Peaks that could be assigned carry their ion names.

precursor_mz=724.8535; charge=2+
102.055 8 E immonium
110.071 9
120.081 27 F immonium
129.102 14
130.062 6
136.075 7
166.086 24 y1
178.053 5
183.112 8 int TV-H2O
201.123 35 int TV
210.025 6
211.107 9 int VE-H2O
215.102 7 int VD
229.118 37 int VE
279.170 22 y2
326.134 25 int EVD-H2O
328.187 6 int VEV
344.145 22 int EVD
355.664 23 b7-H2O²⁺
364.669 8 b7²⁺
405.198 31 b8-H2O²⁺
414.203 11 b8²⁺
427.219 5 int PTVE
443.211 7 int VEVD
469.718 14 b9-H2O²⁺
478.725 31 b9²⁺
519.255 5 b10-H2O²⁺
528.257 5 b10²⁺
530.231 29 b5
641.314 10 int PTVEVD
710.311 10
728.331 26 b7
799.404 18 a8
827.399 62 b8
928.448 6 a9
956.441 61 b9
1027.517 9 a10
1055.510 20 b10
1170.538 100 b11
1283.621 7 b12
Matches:
- DSRGNPTVEVDLF (confidence 0.99)
Theoretical neutral mass: 1447.6943 Da
Error: -1.3 ppm
Share of listed intensity explained: 93%
Bonds covered: 7 of 12
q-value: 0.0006
Neutral mass: 1447.692 Da
Order not fixed by the main ion series: D1-N5, P6-T7

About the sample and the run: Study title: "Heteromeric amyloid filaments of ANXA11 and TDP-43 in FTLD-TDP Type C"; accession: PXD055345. The origin of the sample is Homo sapiens. Sarkosyl-insoluble filaments were extracted from cortex of individuals with FTLD-TDP Type C and analysed by chymotryptic peptide mass spectrometry. The aim was to identify the proteins that make up the filaments, including ANXA11 together with TDP-43. Runs are STAGE-tip peptide fractions from two individuals. Conditions of this sample: material: prefrontal cortex, sarkosyl-insoluble filament extract; clinical group: FTLD-TDP type C; extract: sarkosyl-insoluble, chymotrypsin digest; fraction: 1. Proteins were cut into peptides with chymotrypsin. Fragment spectra were generated by HCD and measured on Q Exactive Plus.